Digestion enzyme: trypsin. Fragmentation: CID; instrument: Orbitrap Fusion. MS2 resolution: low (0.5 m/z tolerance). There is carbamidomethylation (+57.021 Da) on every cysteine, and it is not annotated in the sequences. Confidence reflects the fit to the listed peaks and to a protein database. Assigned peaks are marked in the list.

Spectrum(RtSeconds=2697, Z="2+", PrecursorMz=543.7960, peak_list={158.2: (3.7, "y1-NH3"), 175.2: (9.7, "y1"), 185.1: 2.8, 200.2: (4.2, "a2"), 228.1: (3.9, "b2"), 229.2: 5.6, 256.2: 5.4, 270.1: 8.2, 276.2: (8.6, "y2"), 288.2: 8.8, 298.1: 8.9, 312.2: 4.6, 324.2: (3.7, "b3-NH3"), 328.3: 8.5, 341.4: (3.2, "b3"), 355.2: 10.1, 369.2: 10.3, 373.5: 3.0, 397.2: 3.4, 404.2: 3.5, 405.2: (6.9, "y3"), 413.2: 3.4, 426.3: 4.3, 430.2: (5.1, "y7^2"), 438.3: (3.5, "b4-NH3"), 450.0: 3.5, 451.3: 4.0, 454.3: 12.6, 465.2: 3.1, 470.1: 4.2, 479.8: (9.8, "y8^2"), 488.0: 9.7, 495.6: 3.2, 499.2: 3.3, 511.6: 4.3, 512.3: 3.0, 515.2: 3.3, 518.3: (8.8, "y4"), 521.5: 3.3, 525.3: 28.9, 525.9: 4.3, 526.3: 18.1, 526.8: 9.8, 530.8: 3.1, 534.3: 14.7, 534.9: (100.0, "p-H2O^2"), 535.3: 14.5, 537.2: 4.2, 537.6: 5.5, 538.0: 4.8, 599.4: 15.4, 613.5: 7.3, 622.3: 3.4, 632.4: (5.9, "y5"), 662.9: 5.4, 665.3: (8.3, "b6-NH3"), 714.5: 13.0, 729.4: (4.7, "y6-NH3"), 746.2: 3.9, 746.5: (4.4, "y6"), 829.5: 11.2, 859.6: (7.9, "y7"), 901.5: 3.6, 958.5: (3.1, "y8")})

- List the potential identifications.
  QVLNNLETR (0.99)

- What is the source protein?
  Septin-type G domain-containing protein (AB1Y20_017398, A0AB34JL57), residues 49 to 57.

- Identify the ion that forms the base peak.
  The ion p-H2O^2 gives the peak at m/z 534.9; it corresponds to the whole peptide after loss of water.